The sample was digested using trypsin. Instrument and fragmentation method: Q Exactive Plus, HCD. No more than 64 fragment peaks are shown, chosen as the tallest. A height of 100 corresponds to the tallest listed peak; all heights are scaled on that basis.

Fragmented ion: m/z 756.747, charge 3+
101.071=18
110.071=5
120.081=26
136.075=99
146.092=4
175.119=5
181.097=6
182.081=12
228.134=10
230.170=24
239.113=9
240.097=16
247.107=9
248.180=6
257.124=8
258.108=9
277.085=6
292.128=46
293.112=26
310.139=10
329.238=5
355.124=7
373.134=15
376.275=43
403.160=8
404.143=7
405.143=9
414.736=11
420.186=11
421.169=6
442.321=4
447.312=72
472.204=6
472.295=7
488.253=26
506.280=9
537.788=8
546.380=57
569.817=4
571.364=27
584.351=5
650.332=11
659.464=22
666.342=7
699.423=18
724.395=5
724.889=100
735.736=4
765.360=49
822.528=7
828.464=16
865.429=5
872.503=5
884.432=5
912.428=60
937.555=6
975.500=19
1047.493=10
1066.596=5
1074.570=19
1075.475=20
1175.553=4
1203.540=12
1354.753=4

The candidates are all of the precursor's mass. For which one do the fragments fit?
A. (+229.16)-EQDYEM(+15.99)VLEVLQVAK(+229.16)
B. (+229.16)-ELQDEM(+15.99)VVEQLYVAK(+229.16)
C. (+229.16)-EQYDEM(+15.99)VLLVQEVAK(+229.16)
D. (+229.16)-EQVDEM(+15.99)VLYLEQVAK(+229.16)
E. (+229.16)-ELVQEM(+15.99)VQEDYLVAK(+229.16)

It's E: (+229.16)-ELVQEM(+15.99)VQEDYLVAK(+229.16).

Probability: 99%
What each peak is:
376.275: y1
447.312: y2
546.380: y3
659.464: y4
822.528: y5
937.555: y6
1066.596: y7
472.295: b2
571.364: b3
699.423: b4
828.464: b5
975.500: b6
1074.570: b7
355.124: int. QED-H2O
373.134: int. QED
405.143: int. QEM(+15.99)
472.204: int. VQED
101.071: imm Q
136.075: imm Y
230.170: whole tag